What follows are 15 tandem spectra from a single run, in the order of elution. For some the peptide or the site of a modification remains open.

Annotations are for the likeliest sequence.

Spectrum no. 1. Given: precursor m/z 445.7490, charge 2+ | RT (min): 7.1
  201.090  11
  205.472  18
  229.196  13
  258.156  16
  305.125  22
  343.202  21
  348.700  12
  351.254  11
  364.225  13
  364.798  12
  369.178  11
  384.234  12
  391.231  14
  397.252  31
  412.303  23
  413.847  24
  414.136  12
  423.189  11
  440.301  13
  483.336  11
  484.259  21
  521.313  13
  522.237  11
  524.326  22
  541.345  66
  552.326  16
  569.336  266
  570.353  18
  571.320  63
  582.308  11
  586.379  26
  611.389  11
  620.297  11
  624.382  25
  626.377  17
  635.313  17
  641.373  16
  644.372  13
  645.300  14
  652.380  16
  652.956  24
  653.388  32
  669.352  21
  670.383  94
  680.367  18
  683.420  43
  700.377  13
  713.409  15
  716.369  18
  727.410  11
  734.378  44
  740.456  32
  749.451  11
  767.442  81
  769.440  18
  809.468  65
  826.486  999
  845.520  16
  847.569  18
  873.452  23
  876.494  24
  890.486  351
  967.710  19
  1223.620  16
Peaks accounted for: y4 522.237 | y5 +L 635.313 | y6 +V 734.378 | b4 440.301 | b5 +E 569.336 | b6 +M[+15.9949] 716.369 | y2-CH4SO 258.156 | y2-NH3 305.125 | y6-CH4SO 670.383 | b3-H2O 351.254 | a4 412.303 | a5 541.345 | precursor 890.486
Shortlist:
- RVLAEM[+15.9949]R 0.90
Monoisotopic mass: 889.4804 Da | Bonds covered: 6 of 6

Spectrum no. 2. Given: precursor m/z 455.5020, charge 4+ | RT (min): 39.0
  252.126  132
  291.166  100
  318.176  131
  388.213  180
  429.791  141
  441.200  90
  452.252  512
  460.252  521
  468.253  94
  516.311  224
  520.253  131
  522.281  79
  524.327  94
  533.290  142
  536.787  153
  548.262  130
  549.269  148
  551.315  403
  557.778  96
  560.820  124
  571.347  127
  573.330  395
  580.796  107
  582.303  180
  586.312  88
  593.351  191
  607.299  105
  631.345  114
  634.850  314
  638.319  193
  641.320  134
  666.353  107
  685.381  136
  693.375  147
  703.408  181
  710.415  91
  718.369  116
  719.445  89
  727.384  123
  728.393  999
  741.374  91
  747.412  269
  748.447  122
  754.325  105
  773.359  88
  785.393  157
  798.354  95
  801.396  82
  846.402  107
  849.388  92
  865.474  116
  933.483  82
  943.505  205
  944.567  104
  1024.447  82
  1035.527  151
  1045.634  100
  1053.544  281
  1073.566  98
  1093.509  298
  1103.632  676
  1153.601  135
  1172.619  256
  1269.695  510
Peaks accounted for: y3 +SGK 291.166 | y4 +P 388.213 | y5 +K 516.311 | y6 +D 631.345 | y7 +P 728.393 | y9 +SK 943.505 | y10++ +E 536.787 | y11++ +V 586.312 | y12++ +P 634.850 | b5 452.252 | b6 +V 551.315 | y11-H2O 1153.601
Shortlist:
- SLT[-18.0106]PAVPVESKPDKPSGK 0.50
- S[-18.0106]LTPAVPVESKPDKPSGK 0.35
- anything else 0.15
Localization is not certain.

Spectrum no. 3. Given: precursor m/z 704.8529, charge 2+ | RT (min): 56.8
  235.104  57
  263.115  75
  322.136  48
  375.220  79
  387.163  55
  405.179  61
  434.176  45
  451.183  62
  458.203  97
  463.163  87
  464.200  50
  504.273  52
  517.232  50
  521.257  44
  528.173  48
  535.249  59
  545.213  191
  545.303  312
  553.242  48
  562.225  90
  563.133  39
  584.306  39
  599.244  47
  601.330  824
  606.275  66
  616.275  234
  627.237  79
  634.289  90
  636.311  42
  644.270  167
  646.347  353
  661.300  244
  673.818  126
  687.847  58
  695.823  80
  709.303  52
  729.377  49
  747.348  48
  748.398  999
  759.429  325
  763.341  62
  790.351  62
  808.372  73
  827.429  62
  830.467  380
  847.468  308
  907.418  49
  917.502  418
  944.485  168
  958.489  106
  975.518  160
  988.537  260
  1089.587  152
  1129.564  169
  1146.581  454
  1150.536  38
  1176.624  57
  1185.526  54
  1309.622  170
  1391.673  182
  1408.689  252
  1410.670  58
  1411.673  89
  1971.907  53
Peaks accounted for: y4 504.273 | y5 +P 601.330 | y6 +F 748.398 | y7 +V 847.468 | y8 +Q 975.518 | y9 +N 1089.587 | y10 +G 1146.581 | y11 +M[+31.9898] 1309.622 | b4 434.176 | b5 +Q 562.225 | b6 +V 661.300 | b7 +F 808.372 | y5-NH3 584.306 | y8-NH3 958.489 | y10-NH3 1129.564 | b5-NH3 545.213 | b6-NH3 644.270 | b7-H2O 790.351 | precursor 1408.689 | int. M[+31.9898]GNQ 463.163
Shortlist:
- VM[+31.9898]GNQVFPEVTR 0.90
Monoisotopic mass: 1407.6816 Da | Bonds covered: 8 of 11

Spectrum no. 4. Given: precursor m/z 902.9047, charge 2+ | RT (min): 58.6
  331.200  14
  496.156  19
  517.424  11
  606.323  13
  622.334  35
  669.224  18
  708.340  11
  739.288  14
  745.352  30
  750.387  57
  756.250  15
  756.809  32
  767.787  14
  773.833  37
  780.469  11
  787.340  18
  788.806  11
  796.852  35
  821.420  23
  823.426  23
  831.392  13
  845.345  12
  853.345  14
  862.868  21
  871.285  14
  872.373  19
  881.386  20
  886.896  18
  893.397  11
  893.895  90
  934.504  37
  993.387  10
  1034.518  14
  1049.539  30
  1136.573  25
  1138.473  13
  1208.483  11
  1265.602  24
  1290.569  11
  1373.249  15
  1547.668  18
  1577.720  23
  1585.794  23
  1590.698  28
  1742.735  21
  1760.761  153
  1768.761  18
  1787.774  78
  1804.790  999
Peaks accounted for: y5 622.334 | y6 +Q 750.387 | y7 +A 821.420 | y8 +L 934.504 | y9 +D 1049.539 | y10 +S 1136.573 | y11 +E 1265.602 | y14 +ATE[+23.9581] 1590.698 | y15++ +D 853.345 | b6 669.224 | b7 +S 756.250 | b8 +D 871.285 | y14-NH3++ 787.340 | precursor-H2O++ 893.895 | precursor 1804.790
Shortlist:
- VDATEESDLAQQYGVR plus an aluminium ion in place of three protons (+23.958 Da), site not determined 0.90

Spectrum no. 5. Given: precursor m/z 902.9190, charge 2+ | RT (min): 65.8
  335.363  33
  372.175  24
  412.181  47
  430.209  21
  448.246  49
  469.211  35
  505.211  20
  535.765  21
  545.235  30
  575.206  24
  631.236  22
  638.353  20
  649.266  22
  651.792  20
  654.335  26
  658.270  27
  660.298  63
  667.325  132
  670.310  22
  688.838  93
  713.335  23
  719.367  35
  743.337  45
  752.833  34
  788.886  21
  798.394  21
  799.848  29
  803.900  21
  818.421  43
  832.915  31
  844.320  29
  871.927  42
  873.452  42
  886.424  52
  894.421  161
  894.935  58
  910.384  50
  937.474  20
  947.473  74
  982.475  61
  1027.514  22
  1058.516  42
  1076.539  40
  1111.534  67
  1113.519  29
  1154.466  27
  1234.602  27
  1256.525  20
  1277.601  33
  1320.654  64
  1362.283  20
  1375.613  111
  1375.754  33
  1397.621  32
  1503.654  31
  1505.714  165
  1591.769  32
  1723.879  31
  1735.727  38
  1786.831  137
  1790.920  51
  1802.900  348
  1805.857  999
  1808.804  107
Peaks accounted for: y8 982.475 | y9 +E 1111.534 | y11 +TM[+31.9898] 1375.613 | y12 +Q 1503.654 | b8 910.384 | y10-H2O 1256.525 | y12-H2O++ 743.337 | precursor-NH3++ 894.421
Shortlist:
- STLQTM[+31.9898]ESDIYTEVR 0.40
- anything else 0.60

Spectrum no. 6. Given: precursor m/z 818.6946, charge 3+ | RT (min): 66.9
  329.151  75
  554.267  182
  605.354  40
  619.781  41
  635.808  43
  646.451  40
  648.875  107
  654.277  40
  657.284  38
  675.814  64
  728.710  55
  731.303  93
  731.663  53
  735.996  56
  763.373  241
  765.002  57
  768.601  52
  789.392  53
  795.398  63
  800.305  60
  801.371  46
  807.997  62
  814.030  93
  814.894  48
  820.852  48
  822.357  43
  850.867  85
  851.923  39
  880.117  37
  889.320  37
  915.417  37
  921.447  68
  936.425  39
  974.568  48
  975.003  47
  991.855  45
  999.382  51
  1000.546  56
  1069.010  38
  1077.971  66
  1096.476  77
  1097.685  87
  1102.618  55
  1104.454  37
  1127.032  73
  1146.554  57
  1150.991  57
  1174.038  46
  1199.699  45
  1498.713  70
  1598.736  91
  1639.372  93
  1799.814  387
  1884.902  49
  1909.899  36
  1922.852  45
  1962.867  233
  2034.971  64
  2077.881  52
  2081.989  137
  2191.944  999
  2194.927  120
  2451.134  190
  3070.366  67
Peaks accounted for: y6 763.373 | y8 +SA 921.447 | y9++ +W 554.267 | y12++ +GGE 675.814 | y16 1799.814 | y17 +Y 1962.867 | y19 +N[+0.9840]N 2191.944 | y19++ 1096.476 | b9 1104.454
Shortlist:
- YVN[+0.9840]NYTNSFGGEWSAPDTM[+15.9949]KR 0.25
- YVNN[+0.9840]YTNSFGGEWSAPDTM[+15.9949]KR 0.25
- YVNNYTN[+0.9840]SFGGEWSAPDTM[+15.9949]KR 0.20
- anything else 0.30
Localization is not certain.

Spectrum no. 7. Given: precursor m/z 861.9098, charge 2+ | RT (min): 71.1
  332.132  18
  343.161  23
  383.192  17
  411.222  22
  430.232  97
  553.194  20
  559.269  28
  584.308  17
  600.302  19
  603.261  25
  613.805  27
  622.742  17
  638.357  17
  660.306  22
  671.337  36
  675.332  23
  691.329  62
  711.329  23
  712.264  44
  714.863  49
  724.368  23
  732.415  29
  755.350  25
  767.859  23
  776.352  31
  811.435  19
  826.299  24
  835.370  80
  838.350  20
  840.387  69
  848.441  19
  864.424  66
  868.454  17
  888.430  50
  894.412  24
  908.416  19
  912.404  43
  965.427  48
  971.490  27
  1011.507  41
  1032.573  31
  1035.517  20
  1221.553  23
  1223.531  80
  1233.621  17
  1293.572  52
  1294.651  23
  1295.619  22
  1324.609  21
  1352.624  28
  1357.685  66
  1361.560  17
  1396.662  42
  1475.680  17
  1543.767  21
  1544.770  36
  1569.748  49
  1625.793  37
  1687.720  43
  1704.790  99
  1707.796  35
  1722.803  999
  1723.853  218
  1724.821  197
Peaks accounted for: y4 430.232 | y5 +E 559.269 | y8 +SIE 888.430 | y11 +PD[+23.9581]V 1223.531 | b8 835.370 | b12 1293.572 | y11-H2O++ 603.261 | b4-H2O 411.222 | precursor 1722.803
Shortlist:
- IDVTAPDVSIEEPEGK with an aluminium ion in place of three protons (+23.958 Da) (unlocalised) 0.40
- anything else 0.60

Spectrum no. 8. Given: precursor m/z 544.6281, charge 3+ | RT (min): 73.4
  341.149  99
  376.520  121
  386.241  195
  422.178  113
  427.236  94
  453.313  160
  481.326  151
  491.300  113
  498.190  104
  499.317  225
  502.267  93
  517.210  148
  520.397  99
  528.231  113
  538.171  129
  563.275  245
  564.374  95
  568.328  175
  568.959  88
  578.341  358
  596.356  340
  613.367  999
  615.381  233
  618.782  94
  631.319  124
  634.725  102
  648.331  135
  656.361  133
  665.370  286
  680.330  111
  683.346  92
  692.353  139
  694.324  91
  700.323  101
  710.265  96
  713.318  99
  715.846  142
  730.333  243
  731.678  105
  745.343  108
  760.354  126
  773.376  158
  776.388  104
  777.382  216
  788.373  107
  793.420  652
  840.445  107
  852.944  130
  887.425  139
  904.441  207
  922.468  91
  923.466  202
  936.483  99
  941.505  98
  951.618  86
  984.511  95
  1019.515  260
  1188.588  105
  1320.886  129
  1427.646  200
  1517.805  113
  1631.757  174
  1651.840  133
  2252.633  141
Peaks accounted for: y5 665.370 | y6 +Q 793.420 | y7 +E 922.468 | y8 +P 1019.515 | b4 386.241 | b5 +L 499.317 | b6 +N 613.367 | y5-NH3 648.331 | y6-NH3 776.388 | y7-H2O 904.441
Shortlist:
- KGISLNPEQW[+3.9949]SQLK 0.35
- anything else 0.65

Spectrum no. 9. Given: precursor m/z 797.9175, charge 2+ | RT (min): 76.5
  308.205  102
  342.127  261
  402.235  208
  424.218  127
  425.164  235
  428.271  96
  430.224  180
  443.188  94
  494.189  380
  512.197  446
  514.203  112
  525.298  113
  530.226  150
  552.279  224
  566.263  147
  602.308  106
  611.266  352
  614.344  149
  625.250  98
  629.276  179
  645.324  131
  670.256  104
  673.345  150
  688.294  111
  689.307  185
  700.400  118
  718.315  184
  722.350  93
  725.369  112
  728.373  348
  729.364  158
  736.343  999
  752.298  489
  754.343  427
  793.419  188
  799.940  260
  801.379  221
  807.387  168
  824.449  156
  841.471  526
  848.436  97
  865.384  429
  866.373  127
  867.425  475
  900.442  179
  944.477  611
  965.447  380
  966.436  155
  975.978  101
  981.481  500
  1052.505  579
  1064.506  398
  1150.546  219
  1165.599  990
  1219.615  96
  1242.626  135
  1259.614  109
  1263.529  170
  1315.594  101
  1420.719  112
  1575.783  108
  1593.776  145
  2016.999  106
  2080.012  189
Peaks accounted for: y3 +YNK 424.218 | y4 +Q 552.279 | y5 +W[+15.9949] 754.343 | y6 +L 867.425 | y7 +N 981.481 | y8 +A 1052.505 | y9 +L 1165.599 | b5 430.224 | b7 +LA 614.344 | b8 +N 728.373 | b9 +L 841.471 | b6-H2O 525.298 | b9-NH3 824.449
Shortlist:
- AASSLLANLW[+15.9949]QYNK 0.90
Monoisotopic mass: 1593.8151 Da | Bonds covered: 7 of 13

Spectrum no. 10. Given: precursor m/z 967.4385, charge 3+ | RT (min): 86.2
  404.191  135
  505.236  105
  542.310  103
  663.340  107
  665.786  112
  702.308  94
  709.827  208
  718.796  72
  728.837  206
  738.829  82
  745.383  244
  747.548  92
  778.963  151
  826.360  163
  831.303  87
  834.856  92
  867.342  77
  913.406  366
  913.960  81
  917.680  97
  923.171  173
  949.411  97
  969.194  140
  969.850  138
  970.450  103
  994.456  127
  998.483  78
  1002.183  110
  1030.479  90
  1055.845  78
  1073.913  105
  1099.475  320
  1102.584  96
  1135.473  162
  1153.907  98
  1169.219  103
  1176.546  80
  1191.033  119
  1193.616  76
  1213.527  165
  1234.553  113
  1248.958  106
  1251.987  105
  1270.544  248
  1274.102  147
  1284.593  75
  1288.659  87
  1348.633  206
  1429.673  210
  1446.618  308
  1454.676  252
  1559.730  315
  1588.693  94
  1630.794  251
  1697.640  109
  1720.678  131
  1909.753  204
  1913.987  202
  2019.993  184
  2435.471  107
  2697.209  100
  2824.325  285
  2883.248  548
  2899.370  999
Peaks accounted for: y4 404.191 | y5 +T 505.236 | y8 +GTY 826.360 | y9 +S 913.406 | y10 +W 1099.475 | y11 +N 1213.527 | y12 +G 1270.544 | y14 +LA 1454.676 | y22++ 1135.473 | b7 745.383 | b15 1559.730 | b16 +A 1630.794
Shortlist:
- VLSAM[+15.9949]INSNDDNGVLAGNWSGTYTGGRD 0.90
Monoisotopic mass: 2899.3043 Da | Bonds covered: 11 of 27

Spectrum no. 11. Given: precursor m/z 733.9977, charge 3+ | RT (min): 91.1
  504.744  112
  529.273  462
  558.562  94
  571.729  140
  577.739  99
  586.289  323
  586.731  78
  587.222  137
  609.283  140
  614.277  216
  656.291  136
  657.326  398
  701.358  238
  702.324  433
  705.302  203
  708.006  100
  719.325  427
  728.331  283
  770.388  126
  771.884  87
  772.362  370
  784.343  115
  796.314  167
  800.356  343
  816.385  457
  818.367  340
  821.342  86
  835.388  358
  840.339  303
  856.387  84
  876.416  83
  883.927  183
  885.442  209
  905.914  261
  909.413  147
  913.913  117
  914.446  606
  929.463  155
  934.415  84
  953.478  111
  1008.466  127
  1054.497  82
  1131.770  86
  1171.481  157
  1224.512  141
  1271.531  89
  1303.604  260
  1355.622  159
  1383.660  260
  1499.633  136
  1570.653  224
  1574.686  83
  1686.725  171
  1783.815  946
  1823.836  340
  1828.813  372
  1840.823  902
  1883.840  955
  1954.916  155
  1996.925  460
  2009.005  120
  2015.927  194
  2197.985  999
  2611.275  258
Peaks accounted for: nothing assigned
Shortlist: none found

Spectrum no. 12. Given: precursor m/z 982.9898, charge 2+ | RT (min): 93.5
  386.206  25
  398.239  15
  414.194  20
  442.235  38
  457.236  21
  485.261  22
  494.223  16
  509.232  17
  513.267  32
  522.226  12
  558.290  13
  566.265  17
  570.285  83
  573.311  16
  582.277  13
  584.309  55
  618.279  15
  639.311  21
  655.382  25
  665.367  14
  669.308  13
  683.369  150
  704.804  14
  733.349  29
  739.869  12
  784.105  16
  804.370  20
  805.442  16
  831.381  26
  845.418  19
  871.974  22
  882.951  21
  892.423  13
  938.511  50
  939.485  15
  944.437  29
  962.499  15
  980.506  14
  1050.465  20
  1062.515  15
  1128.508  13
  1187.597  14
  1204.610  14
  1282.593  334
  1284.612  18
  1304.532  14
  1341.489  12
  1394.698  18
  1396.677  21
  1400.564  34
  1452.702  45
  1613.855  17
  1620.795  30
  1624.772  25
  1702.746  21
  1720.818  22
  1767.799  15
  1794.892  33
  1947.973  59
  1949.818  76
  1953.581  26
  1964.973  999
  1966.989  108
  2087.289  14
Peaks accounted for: nothing assigned
Shortlist: none found

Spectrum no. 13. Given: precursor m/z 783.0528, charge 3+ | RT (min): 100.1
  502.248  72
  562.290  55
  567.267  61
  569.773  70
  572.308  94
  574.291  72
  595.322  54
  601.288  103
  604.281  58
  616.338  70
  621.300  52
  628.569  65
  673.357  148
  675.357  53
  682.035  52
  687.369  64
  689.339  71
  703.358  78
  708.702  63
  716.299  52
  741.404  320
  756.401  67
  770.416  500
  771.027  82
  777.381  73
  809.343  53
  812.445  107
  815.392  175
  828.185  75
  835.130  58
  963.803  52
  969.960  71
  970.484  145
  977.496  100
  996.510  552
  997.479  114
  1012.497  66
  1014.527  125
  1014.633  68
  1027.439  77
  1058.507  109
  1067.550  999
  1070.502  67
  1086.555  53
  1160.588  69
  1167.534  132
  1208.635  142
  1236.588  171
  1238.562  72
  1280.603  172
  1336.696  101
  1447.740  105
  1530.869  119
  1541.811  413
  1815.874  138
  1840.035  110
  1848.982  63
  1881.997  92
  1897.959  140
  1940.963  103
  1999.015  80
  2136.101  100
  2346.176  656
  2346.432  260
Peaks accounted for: y5 616.338 | y6 +G 673.357 | y7 +P 770.416 | y9 +AE 970.484 | y10 +P 1067.550 | y15++ 815.392 | b11 1167.534 | b12 +I 1280.603 | b6-H2O 601.288 | b19-H2O 1897.959 | precursor-NH3+++ 777.381
Shortlist:
- GFEATLVQEAPIPAEPGALQER and an aluminium ion in place of three protons (+23.958 Da), position not fixed by the fragments 0.40
- anything else 0.60

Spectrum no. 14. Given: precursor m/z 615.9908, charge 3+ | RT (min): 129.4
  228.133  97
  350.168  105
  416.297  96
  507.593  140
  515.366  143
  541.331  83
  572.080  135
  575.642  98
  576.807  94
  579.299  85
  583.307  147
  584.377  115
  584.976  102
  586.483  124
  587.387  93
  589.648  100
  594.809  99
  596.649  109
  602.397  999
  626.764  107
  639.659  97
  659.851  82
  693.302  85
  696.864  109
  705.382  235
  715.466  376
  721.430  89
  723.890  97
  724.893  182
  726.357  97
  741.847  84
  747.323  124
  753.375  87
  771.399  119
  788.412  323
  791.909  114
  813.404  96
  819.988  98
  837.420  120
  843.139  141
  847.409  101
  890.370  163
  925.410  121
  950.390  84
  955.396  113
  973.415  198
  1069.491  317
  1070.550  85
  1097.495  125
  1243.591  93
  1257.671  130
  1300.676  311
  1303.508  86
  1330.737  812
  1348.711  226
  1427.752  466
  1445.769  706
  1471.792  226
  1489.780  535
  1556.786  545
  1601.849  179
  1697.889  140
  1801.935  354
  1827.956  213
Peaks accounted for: y3 +LRK 416.297 | y4 +V 515.366 | y5 +S 602.397 | y11++ 696.864 | y12 +P 1489.780 | b2 +NL 228.133 | y5-H2O 584.377 | y12-H2O 1471.792
Shortlist:
- NLEPLFETYLSVLRK plus an aluminium ion in place of three protons (+23.958 Da), site not determined 0.40
- anything else 0.60

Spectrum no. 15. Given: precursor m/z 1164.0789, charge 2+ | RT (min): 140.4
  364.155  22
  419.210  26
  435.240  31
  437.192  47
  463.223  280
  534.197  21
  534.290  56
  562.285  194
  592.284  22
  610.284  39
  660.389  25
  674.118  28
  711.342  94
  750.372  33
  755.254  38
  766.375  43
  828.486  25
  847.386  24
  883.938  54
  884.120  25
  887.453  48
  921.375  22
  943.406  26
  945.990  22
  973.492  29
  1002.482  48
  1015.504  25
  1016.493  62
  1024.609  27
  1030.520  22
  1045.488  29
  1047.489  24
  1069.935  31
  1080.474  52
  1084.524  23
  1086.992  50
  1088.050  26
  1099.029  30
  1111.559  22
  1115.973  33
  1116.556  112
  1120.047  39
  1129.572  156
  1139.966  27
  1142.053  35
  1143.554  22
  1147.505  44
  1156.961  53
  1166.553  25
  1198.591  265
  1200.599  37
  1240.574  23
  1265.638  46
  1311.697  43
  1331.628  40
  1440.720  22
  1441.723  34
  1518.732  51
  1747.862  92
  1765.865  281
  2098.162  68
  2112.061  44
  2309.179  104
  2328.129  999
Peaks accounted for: y5 610.284 | y6 +T 711.342 | y10 1198.591 | y12 +EL 1440.720 | y15 +PDL 1765.865 | b3 +SEF 364.155 | b4 +V 463.223 | b5 +V 562.285 | b8 +PDL 887.453 | b9 +E 1016.493 | b10 +L 1129.572 | y5-H2O 592.284 | y9-NH3 1084.524 | y15-H2O 1747.862 | y17-H2O++ 973.492 | b10-H2O 1111.559 | a5 534.290 | y12 M+1 1441.723
Shortlist:
- SEFVVPDLELPSW[+3.9949]LTTGNYR 0.35
- anything else 0.65

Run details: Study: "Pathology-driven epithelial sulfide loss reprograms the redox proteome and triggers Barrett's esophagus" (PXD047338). Sample species: Homo sapiens. Proteolysis: trypsin. MS used: timsTOF Pro 2.